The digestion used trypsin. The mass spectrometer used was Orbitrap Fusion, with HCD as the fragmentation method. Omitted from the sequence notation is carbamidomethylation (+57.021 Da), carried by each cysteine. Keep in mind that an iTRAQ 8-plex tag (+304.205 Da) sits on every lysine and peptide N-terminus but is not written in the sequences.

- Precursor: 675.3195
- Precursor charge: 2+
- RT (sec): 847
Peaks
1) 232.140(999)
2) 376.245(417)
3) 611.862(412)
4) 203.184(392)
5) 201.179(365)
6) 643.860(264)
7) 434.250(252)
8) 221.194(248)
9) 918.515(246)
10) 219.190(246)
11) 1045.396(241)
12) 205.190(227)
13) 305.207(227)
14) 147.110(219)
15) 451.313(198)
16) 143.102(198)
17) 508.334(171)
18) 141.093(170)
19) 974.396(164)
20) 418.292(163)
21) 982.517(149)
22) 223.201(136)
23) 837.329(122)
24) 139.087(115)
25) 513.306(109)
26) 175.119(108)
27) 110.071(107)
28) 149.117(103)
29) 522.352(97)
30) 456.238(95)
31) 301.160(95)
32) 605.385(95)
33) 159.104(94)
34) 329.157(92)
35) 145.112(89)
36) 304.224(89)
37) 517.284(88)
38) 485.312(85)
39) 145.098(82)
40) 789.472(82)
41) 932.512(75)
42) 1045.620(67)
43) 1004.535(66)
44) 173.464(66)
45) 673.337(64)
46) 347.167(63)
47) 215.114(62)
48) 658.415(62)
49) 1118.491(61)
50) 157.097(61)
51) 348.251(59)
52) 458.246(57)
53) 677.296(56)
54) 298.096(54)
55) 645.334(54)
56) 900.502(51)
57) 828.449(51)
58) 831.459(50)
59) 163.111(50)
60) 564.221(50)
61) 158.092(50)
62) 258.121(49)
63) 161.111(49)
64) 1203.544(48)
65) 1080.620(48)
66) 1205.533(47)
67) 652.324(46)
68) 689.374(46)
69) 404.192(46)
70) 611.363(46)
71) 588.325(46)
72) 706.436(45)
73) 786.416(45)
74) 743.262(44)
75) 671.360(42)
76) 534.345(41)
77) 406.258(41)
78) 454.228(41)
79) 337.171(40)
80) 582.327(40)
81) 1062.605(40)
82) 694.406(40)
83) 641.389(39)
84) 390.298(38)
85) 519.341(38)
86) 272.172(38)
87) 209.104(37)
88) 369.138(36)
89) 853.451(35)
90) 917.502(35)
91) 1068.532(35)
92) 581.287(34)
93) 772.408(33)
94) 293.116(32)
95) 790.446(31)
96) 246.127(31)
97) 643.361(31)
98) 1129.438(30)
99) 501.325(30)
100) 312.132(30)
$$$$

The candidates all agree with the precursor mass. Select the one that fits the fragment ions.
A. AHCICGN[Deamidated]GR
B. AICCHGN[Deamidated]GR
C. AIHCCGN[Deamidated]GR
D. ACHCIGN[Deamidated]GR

AHCICGN[Deamidated]GR, option A.

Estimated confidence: 0.99
Marked peaks:
  110.07 H immonium
  158.09 y1-NH3
  175.12 y1
  215.11 y2-NH3
  232.14 y2
  329.16 y3-H2O
  347.17 y3
  348.25 a1
  376.25 b1
  404.19 y4
  485.31 a2
  513.31 b2
  564.22 y5
  645.33 a3
  673.34 b3
  677.30 y6
  786.42 b4
  837.33 y7
  974.40 y8
  1118.49 b7